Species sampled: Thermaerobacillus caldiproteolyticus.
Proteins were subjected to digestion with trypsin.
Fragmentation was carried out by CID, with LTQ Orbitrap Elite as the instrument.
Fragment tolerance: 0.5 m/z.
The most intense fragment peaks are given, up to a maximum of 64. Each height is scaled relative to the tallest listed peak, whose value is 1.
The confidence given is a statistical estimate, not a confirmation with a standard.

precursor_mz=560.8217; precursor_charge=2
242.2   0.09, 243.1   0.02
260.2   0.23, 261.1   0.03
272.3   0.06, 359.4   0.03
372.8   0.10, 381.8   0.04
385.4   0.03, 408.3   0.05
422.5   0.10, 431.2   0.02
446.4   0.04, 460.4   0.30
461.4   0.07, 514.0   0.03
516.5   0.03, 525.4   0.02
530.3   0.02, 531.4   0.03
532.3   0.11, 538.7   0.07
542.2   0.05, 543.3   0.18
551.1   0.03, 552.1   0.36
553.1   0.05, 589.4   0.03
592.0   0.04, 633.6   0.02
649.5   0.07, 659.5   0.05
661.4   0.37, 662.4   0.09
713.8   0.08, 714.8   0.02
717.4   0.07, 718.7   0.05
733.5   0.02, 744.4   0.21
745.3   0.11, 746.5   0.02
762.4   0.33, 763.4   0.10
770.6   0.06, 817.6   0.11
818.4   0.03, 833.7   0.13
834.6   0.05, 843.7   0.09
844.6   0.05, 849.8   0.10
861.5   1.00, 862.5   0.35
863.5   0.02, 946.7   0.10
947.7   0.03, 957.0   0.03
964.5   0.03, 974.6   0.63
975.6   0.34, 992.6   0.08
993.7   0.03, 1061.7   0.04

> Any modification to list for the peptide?
No, none.

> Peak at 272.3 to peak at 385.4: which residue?
Between the peaks lies a gap of 113.1, matching leucine or isoleucine (L/I), for which the residue mass is 113.1.

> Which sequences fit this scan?
RDLFETVLK
ID confidence: high, 99%

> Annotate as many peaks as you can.
242.2 y2-H2O; 260.2 y2; 272.3 b2; 359.4 y3; 385.4 b3; 460.4 y4; 461.4 y4 iso1; 532.3 b4; 552.1 p-H2O++; 589.4 y5; 661.4 b5; 662.4 b5 iso1; 744.4 b6-H2O; 745.3 b6-H2O iso1; 762.4 b6; 763.4 b6 iso1; 861.5 b7; 862.5 b7 iso1; 964.5 y8; 974.6 b8; 975.6 b8 iso1

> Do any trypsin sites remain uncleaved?
Missed cleavage count: 1; located after R1.